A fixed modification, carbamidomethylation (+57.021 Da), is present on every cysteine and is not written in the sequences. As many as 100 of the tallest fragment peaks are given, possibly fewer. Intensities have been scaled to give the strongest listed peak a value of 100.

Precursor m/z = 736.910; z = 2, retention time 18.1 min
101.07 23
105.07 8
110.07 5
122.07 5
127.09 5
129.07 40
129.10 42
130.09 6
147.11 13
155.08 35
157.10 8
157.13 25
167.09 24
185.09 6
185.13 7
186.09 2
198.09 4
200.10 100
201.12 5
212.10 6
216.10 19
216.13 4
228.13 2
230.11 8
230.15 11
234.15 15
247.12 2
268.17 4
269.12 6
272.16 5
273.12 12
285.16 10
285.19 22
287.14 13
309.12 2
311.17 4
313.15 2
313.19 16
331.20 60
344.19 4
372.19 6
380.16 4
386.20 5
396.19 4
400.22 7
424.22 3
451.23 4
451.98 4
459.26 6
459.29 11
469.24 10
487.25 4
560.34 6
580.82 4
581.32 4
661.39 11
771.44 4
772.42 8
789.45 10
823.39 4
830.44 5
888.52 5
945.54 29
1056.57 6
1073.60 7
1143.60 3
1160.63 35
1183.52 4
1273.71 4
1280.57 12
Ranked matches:
* GAAISQGVQTTKPSK: 99%
Molecular formula: C62H109N19O22 | Share of listed intensity explained: 78% | Backbone bonds with an ion: 13 of 14 | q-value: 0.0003 | Organism: Equus caballus | Observed mass: 1471.805 Da | Termini: one end was not made by the enzyme | Order taken from the database: G1-A2
Peaks accounted for: 147.11 is y1 | 234.15 is y2 | 331.20 is y3 | 459.29 is y4 | 560.34 is y5 | 661.39 is y6 | 789.45 is y7 | 888.52 is y8 | 945.54 is y9 | 1073.60 is y10 | 1160.63 is y11 | 580.82 is y11++ | 1273.71 is y12 | 129.07 is b2 | 200.10 is b3 | 313.19 is b4 | 400.22 is b5 | 129.10 is y1-H2O | 130.09 is y1-NH3 | 216.13 is y2-H2O | 771.44 is y7-H2O | 772.42 is y7-NH3 | 1056.57 is y10-NH3 | 1143.60 is y11-NH3 | 101.07 is a2 | 285.19 is a4 | 157.10 is int. GV | 157.13 is int. AI-CO | 185.09 is int. PS | 185.13 is int. AI | 186.09 is int. QG | 198.09 is int. SQ-H2O | 201.12 is int. IS | 212.10 is int. QT-H2O | 216.10 is int. SQ | 228.13 is int. VQ | 230.11 is int. QT | 230.15 is int. TK | 272.16 is int. AIS | 273.12 is int. SQG | 285.16 is int. QGV | 372.19 is int. SQGV | 386.20 is int. ISQG | 459.26 is int. QTTK | 581.32 is y11++ 13C

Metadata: organism=Equus caballus. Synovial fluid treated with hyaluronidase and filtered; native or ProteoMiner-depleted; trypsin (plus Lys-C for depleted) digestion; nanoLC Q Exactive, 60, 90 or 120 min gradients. Experimental condition: material: synovial fluid; extract: native (no depletion). Digestion protease: trypsin. Measured on Q Exactive.